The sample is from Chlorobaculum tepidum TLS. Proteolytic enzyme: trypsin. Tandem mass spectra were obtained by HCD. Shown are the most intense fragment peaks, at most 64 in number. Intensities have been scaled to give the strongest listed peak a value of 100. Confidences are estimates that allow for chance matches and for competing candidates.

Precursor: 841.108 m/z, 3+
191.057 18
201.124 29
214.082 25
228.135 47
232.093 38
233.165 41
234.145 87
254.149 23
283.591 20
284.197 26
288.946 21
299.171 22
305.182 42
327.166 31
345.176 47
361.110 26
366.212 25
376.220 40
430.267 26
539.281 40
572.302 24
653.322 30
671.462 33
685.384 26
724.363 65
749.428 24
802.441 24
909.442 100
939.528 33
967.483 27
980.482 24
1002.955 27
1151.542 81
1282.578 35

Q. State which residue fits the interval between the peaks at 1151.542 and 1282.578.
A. Spacing 131.036 -> methionine (M), residue mass 131.040.

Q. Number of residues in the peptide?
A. A total of 26 residues.

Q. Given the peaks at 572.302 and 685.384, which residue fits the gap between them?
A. That is a gap of 113.082, so it matches leucine or isoleucine (L/I) (residue mass 113.084).

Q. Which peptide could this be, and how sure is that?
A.
- SGSIINIASIIGLMGNAGQANYAASK, 99%

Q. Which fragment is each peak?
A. int(SI) at 201.12, b3-H2O at 214.08, int(IN) at 228.14, b3 at 232.09, y2 at 234.15, int(IIG) at 284.20, int(NIA) at 299.17, y3 at 305.18, y6++ at 327.17, b4 at 345.18, y4 at 376.22, y5 at 539.28, b6 at 572.30, y6 at 653.32, b7 at 685.38, y7 at 724.36, y9 at 909.44, y10 at 980.48, y12 at 1151.54, y13 at 1282.58

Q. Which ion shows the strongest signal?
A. The ion y9 accounts for m/z 909.442: the last 9 residues (GQANYAASK), charge 1+.

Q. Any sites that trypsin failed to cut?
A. None present.

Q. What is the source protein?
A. 3-oxoacyl-[acyl-carrier-protein] reductase (fabG, Q8KAP0), residues 132 to 157.